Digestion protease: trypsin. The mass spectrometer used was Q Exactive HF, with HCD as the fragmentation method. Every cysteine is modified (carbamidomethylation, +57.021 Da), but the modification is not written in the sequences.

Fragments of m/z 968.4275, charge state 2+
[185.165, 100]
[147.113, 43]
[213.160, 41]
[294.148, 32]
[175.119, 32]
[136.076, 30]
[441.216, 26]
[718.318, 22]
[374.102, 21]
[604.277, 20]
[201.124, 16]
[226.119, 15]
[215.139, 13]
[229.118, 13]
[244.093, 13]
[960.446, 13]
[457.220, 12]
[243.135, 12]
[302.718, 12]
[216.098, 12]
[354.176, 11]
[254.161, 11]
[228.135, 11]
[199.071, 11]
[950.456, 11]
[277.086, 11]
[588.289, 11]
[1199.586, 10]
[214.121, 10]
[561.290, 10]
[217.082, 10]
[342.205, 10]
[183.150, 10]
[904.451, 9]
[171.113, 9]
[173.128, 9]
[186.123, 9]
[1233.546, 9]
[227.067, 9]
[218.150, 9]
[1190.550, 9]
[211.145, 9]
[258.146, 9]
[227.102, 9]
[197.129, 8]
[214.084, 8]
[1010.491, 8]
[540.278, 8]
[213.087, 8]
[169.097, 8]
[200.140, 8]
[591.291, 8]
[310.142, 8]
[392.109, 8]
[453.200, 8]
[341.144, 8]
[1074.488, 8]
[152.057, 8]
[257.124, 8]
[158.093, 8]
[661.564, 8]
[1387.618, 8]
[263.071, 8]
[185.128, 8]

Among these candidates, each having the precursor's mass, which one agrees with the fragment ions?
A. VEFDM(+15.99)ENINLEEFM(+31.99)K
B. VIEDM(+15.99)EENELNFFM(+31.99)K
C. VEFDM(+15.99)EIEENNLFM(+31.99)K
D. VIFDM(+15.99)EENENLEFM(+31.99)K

Answer: B

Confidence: fairly high
What each peak is: 185.165 [a2] | 147.113 [y1] | 213.160 [b2] | 718.318 [y5] | 374.102 [internal-EDM(+15.99)-H2O] | 960.446 [y7] | 457.220 [b4] | 342.205 [b3] | 310.142 [y2] | 392.109 [internal-EDM(+15.99)] | 1074.488 [y8]